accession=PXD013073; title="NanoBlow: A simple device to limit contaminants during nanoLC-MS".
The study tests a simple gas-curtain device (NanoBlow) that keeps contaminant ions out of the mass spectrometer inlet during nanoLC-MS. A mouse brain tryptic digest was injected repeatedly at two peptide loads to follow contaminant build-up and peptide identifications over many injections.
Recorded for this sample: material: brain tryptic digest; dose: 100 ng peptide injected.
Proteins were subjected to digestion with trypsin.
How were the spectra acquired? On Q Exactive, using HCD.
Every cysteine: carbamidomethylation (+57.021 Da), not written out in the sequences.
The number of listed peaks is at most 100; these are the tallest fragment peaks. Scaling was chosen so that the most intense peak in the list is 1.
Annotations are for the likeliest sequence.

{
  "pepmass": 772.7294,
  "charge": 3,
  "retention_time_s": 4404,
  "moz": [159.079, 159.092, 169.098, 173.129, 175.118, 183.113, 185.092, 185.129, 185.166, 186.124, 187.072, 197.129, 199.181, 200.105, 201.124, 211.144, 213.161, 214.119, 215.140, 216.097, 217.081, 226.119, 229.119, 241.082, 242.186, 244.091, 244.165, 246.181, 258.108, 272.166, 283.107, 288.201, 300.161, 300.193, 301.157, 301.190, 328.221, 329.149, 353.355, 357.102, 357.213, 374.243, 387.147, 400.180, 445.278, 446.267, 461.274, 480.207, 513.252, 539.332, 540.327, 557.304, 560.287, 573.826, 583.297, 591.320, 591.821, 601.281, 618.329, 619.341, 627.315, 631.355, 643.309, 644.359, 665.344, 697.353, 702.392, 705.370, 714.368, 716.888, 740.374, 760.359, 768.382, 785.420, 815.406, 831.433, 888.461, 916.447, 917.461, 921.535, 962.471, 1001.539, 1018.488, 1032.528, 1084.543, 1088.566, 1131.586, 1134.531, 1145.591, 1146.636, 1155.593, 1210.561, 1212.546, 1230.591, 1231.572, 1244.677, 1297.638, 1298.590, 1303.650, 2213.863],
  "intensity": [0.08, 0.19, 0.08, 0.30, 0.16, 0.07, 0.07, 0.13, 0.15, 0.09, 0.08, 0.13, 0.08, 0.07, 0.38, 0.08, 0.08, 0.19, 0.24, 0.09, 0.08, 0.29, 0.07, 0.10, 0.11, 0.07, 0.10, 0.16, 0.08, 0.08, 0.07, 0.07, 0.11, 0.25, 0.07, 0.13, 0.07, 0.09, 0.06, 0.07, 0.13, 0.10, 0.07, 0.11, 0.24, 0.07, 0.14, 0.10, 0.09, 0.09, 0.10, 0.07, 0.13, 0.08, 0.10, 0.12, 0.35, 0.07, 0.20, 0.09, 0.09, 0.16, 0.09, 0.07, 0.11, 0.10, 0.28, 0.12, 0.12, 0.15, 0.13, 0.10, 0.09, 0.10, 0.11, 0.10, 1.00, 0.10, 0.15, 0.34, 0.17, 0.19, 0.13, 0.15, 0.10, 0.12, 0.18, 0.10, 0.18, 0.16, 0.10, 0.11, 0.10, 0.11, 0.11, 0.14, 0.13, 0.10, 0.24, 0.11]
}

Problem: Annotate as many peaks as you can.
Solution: y2 246.181, y3 374.243, y4 445.278, y5 631.355, y6 702.392, y7 831.433, y8 888.461, y9 1001.539, y10 1088.566, y11 1145.591, b2 201.124, b7 714.368, b8 785.420, y3-NH3 357.213, b2-H2O 183.113, b7-NH3 697.353, b8-NH3 768.382, b12-H2O 1210.561, b13-NH3 1298.590, a2 173.129, a3 301.190, int GEA 258.108, int QEE 387.147, int AAQE 400.180, immonium W 159.092

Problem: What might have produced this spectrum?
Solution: LSQNSLAAQEEGSLGEAWAQVK
Conf.: 99%

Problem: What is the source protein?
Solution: Growth arrest-specific protein 7 (Gas7, Q60780), residues 203 to 224.

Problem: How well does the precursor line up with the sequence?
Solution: The calculated m/z equals 772.7204; accordingly, the error equals +11.7 ppm.

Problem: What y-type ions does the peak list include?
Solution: y2, y3, y4, y5, y6, y7, y8, y9, y10 and y11.

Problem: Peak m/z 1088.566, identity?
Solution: m/z 1088.566, ion y10, the last 10 residues (SLGEAWAQVK), charge 1+.